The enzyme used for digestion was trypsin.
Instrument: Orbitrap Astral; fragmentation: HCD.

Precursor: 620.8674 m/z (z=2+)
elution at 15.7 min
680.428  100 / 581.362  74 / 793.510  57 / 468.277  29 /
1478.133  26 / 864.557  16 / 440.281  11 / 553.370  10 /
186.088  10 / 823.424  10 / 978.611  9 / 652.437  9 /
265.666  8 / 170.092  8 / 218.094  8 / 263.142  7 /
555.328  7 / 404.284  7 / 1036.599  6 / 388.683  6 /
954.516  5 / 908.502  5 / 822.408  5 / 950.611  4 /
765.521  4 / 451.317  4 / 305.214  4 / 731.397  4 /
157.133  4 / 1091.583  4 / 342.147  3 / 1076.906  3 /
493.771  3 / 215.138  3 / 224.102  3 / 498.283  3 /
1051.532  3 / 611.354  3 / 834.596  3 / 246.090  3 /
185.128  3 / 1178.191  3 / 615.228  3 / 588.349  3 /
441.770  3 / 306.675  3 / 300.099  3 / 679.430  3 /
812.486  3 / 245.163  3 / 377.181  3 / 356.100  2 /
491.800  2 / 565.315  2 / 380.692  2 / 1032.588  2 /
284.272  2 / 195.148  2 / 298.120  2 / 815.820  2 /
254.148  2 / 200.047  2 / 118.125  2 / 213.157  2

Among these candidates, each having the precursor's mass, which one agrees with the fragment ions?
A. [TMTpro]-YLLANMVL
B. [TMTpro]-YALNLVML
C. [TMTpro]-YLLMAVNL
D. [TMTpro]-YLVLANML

The answer is [TMTpro]-YLVLANML, option D. Matching the b and y ions to the spectrum gives 2 for A, 3 for B, 2 for C and 8 for D.

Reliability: 0.95
Explained peaks: y2 263.142 | y3 377.181 | b1 468.277 | b2 581.362 | b3 680.428 | b4 793.510 | b5 864.557 | b6 978.611 | a1 440.281 | a2 553.370 | a3 652.437 | a4 765.521 | internal-LA-CO 157.133 | internal-LA 185.128 | internal-AN 186.088 | internal-LV 213.157 | internal-NM-CO 218.094 | internal-NM 246.090 | whole tag 305.214